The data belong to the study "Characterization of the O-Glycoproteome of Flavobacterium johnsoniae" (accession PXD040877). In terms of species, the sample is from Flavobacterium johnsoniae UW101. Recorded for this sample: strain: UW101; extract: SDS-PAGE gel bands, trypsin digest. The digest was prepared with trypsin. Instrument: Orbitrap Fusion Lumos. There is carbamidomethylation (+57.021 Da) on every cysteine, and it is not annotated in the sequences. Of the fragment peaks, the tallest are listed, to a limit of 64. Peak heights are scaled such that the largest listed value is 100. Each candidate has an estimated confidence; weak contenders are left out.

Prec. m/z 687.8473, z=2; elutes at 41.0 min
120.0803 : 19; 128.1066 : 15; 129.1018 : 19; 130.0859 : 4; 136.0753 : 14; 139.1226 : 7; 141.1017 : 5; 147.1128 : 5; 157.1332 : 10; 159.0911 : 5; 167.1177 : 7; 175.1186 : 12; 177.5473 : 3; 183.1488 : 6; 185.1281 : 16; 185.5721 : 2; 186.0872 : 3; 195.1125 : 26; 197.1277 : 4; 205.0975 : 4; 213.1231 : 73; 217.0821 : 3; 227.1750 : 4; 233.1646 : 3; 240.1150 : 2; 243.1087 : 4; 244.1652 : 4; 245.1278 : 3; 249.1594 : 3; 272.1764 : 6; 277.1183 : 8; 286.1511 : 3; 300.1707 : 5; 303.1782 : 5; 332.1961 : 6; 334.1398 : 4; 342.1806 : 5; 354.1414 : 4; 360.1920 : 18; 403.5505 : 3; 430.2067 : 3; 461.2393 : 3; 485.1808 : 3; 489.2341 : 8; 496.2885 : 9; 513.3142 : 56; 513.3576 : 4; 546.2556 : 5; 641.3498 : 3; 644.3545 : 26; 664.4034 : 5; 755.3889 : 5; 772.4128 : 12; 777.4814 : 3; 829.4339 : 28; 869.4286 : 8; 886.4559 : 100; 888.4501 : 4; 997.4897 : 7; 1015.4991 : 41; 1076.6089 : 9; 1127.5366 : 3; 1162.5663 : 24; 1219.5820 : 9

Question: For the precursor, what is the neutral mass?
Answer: 1373.680 Da, obtained as 2 × (m/z − 1.00728).

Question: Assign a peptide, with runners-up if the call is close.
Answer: [Acetyl]-IGFEGGQMPLQR (confidence 85%)

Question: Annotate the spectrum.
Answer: y8 = 886.4559 | b2 = 213.1231 | y4 = 513.3142 | y9 = 1015.4991 | y7 = 829.4339 | y5 = 644.3545 | b2-H2O = 195.1125 | y10 = 1162.5663 | imm F = 120.0803 | b3 = 360.1920 | a2 = 185.1281 | a1 = 128.1066 | y6 = 772.4128 | y1 = 175.1186 | y11 = 1219.5820 | y4-NH3 = 496.2885 | internal FE = 277.1183 | b4 = 489.2341 | y8-NH3 = 869.4286 | y9-H2O = 997.4897 | a3 = 332.1961 | y6-NH3 = 755.3889 | y2 = 303.1782 | b3-H2O = 342.1806 | b5 = 546.2556 | internal GGQ = 243.1087 | internal GFE = 334.1398 | internal GF = 205.0975 | y2-NH3 = 286.1511 | a4 = 461.2393 | internal GQ = 186.0872